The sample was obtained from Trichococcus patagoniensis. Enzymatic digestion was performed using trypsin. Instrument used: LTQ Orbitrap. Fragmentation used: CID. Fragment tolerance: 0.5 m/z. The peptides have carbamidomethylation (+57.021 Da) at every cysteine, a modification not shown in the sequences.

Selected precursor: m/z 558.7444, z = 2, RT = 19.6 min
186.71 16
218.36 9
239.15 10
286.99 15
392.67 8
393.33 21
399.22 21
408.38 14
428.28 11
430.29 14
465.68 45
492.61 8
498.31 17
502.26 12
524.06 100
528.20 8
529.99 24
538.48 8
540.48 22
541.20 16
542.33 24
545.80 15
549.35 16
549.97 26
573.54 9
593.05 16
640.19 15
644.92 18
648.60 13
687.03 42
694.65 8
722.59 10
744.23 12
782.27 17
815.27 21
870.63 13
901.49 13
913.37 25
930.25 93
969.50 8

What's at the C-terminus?
R = arginine.

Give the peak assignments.
* 524.06 = y4
* 687.03 = y5
* 815.27 = y6
* 408.38 = y6(2+)
* 930.25 = y7
* 465.68 = y7(2+)
* 593.05 = b5

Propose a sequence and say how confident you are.
SVDQYMM[Oxidation]AR
P(correct): 90%
Not ruled out: SVDQYM[Oxidation]MAR, 10%
Localization is not certain.

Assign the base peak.
m/z: 524.06 | Ion: y4 | Description: the last 4 residues (MMAR), charge 1+

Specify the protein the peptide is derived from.
Isoleucine--tRNA ligase (ileS, A0A2T5IR36), residues 674 to 682.

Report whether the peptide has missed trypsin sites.
Missed cleavages: none.